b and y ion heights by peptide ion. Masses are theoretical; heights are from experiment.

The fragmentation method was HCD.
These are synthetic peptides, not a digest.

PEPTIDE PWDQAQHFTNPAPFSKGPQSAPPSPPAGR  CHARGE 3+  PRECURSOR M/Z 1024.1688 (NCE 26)
BEGIN PEAKS
[175.119, 7] = y(1)+
[232.140, 13] = y(2)+
[389.714, 7] = y(8)++
[399.166, 9] = b(3)+
[497.283, 20] = y(5)+
[598.262, 10] = b(5)+
[673.862, 8] = y(14)++
[681.368, 13] = y(7)+
[697.318, 7] = b(12)++
[717.378, 11] = y(15)++
[726.321, 15] = b(6)+
[778.421, 100] = y(8)+
[839.439, 51] = y(17)++
[863.379, 33] = b(7)+
[923.484, 32] = y(19)++
[926.942, 21] = b(16)++
[936.490, 10] = y(10)+
[955.453, 41] = b(17)++
[1010.448, 19] = b(8)+
[1031.029, 12] = y(21)++
[1111.496, 14] = b(9)+
[1111.524, 14] = b(20)++
[1147.043, 68] = b(21)++
[1161.601, 22] = y(12)+
[1173.093, 14] = y(23)++
[1218.623, 50] = y(13)+
[1225.538, 27] = b(10)+
[1287.612, 12] = b(24)++
[1393.628, 35] = b(12)+
END PEAKS

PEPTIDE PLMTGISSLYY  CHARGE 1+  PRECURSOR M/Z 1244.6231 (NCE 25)
BEGIN PEAKS
[211.144, 8] = b(2)+
[342.185, 15] = b(3)+
[345.145, 6] = y(2)+
[443.232, 19] = b(4)+
[500.254, 42] = b(5)+
[613.338, 100] = b(6)+
[632.293, 4] = y(5)+
[700.370, 50] = b(7)+
[745.377, 3] = y(6)+
[787.402, 55] = b(8)+
[802.398, 9] = y(7)+
[900.486, 93] = b(9)+
[903.446, 17] = y(8)+
[1034.486, 13] = y(9)+
[1063.549, 97] = b(10)+
END PEAKS

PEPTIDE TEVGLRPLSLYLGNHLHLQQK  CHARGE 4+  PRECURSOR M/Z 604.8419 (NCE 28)
BEGIN PEAKS
[147.113, 5] = y(1)+
[231.098, 32] = b(2)+
[275.171, 2] = y(2)+
[330.166, 3] = b(3)+
[403.230, 1] = y(3)+
[450.914, 1] = y(11)+++
[452.262, 1] = y(7)++
[516.314, 2] = y(4)+
[537.794, 4] = y(9)++
[594.336, 7] = y(10)++
[639.699, 2] = y(16)+++
[653.373, 4] = y(5)+
[671.890, 1] = b(12)++
[675.867, 7] = y(11)++
[677.393, 3] = y(17)+++
[696.401, 45] = y(18)+++
[729.423, 100] = y(19)+++
[766.457, 5] = y(6)+
[772.438, 10] = y(20)+++
[775.926, 3] = y(13)++
[880.994, 2] = y(15)++
[1066.625, 1] = b(10)+
[1074.580, 2] = y(9)+
END PEAKS

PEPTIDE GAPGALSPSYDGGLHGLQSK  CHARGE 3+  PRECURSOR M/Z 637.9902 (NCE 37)
BEGIN PEAKS
[129.066, 11] = b(2)+
[147.113, 28] = y(1)+
[226.119, 100] = b(3)+
[234.145, 41] = y(2)+
[283.140, 40] = b(4)+
[335.188, 21] = y(6)++
[354.177, 38] = b(5)+
[362.203, 18] = y(3)+
[448.751, 21] = y(9)++
[467.261, 10] = b(6)+
[475.287, 11] = y(4)+
[506.265, 10] = y(10)++
[532.309, 64] = y(5)+
[587.796, 17] = y(11)++
[631.312, 27] = y(12)++
[669.368, 56] = y(6)+
[679.839, 97] = y(13)++
[723.355, 35] = y(14)++
[782.452, 8] = y(7)+
[839.473, 10] = y(8)+
[896.495, 52] = y(9)+
[1011.522, 38] = y(10)+
[1174.585, 23] = y(11)+
[1261.617, 29] = y(12)+
[1358.670, 21] = y(13)+
[1445.702, 4] = y(14)+
END PEAKS

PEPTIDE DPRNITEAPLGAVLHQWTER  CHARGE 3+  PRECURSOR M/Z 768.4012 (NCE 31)
BEGIN PEAKS
[175.119, 35] = y(1)+
[213.087, 5] = b(2)+
[405.209, 12] = y(3)+
[428.707, 56] = y(6)++
[449.225, 13] = b(8)++
[485.249, 35] = y(7)++
[497.751, 10] = b(9)++
[534.783, 24] = y(8)++
[554.293, 6] = b(10)++
[570.301, 15] = y(9)++
[582.804, 24] = b(11)++
[591.289, 32] = y(4)+
[598.812, 18] = y(10)++
[618.323, 16] = b(12)++
[655.354, 5] = y(11)++
[667.857, 8] = b(13)++
[703.881, 31] = y(12)++
[719.347, 61] = y(5)+
[724.399, 29] = b(14)++
[739.399, 11] = y(13)++
[826.405, 13] = b(7)+
[856.406, 100] = y(6)+
[897.442, 22] = b(8)+
[969.490, 57] = y(7)+
[1068.558, 22] = y(8)+
[1139.596, 13] = y(9)+
[1196.617, 26] = y(10)+
[1235.638, 9] = b(12)+
[1309.701, 9] = y(11)+
END PEAKS

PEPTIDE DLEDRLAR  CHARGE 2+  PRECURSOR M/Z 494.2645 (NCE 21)
BEGIN PEAKS
[175.119, 12] = y(1)+
[229.118, 4] = b(2)+
[246.156, 1] = y(2)+
[258.174, 44] = y(4)++
[315.688, 24] = y(5)++
[359.240, 2] = y(3)+
[371.690, 1] = b(6)++
[380.209, 3] = y(6)++
[436.751, 100] = y(7)++
[473.188, 1] = b(4)+
[515.341, 2] = y(4)+
[629.289, 2] = b(5)+
[742.373, 5] = b(6)+
[813.410, 9] = b(7)+
END PEAKS